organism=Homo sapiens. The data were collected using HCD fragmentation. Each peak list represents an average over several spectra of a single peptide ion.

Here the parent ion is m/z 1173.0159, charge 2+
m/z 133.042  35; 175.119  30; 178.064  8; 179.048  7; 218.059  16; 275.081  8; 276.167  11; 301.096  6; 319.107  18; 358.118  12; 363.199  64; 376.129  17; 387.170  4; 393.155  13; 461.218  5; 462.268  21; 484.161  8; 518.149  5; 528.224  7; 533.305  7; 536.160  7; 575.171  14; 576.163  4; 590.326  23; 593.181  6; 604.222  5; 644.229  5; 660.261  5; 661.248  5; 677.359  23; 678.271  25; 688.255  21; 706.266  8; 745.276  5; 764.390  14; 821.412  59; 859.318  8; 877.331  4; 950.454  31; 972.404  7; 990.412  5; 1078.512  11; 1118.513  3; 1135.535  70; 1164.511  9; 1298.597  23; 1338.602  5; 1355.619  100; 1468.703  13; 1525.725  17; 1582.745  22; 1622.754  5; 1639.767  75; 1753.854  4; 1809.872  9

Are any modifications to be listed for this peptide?
Affirmative: carbamidomethylation on C1 and carbamidomethylation on C5.

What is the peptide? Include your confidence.
#1 C(cam)GTGC(cam)GIGGGIGYGQEGSSGAVSTR (almost certain, 98%)

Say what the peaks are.
133.042: a(1) | 175.119: y(1) | 218.059: b(2) | 275.081: internal-GC(cam)G | 276.167: y(2) | 301.096: b(3)-H2O | 319.107: b(3) | 358.118: b(4)-H2O | 363.199: y(3) | 376.129: b(4) | 462.268: y(4) | 518.149: b(5)-H2O | 533.305: y(5) | 536.160: b(5) | 575.171: b(6)-H2O | 590.326: y(6) | 593.181: b(6) | 677.359: y(7) | 678.271: a(7) | 688.255: b(7)-H2O | 706.266: b(7) | 745.276: b(8)-H2O | 764.390: y(8) | 821.412: y(9) | 859.318: b(10)-H2O | 877.331: b(10) | 950.454: y(10) | 972.404: b(11)-H2O | 990.412: b(11) | 1078.512: y(11) | 1118.513: y(12)-NH3 | 1135.535: y(12) | 1164.511: precursor-NH3++ | 1298.597: y(13) | 1338.602: y(14)-NH3 | 1355.619: y(14) | 1468.703: y(15) | 1525.725: y(16) | 1582.745: y(17) | 1622.754: y(18)-NH3 | 1639.767: y(18) | 1809.872: y(20)